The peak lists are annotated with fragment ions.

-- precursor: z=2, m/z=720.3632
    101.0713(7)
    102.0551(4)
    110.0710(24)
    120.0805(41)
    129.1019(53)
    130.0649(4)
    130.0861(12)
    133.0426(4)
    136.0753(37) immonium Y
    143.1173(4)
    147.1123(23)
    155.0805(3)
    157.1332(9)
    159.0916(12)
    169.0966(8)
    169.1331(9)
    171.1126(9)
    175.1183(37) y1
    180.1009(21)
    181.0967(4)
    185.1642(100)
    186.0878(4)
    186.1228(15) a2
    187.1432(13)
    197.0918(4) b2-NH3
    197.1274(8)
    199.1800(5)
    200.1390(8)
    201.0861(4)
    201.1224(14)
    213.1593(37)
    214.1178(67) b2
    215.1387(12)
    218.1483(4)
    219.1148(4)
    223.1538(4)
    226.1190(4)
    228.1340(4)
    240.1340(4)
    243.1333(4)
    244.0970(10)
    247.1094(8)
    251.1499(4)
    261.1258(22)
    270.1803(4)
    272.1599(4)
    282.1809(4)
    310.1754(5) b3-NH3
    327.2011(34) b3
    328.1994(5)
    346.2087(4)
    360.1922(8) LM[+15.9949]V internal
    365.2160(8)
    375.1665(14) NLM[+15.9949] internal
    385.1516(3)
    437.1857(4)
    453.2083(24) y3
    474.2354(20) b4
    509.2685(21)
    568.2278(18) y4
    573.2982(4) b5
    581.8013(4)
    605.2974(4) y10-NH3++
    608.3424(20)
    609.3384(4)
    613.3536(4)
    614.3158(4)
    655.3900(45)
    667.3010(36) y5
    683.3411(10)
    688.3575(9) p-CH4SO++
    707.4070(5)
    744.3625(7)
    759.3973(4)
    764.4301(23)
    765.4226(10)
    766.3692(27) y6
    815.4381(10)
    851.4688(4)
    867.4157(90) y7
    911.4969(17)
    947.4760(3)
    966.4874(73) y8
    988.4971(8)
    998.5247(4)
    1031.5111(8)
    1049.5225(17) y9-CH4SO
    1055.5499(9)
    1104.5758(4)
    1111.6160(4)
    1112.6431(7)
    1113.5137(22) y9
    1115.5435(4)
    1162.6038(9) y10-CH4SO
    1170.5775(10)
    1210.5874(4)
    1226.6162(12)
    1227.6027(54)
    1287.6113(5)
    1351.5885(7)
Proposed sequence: VNLM[+15.9949]VTVVDYDR, very strong
Modifications: oxidation on M4
Calculated monoisotopic mass: 1438.7126 Da
Mass error: -0.5 ppm
Share of listed intensity explained: 39%
Bonds covered: 9 of 11
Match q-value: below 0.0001
Neutral mass: 1438.712 Da

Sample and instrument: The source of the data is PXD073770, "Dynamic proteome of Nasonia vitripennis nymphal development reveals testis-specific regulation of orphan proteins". Species of origin: Nasonia vitripennis. Proteomic profiling of heads, legs and testes of Nasonia vitripennis males across four successive pupal stages (white, red-eyed white, bicolor, black nymph), with a focus on testis differentiation. Each tissue and stage was sampled as three independent pools of 64 wasps. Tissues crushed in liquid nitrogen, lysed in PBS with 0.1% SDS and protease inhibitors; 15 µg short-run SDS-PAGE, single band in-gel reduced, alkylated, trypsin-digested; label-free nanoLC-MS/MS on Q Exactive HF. Digestion enzyme: trypsin. The instrument in this experiment was Q Exactive HF.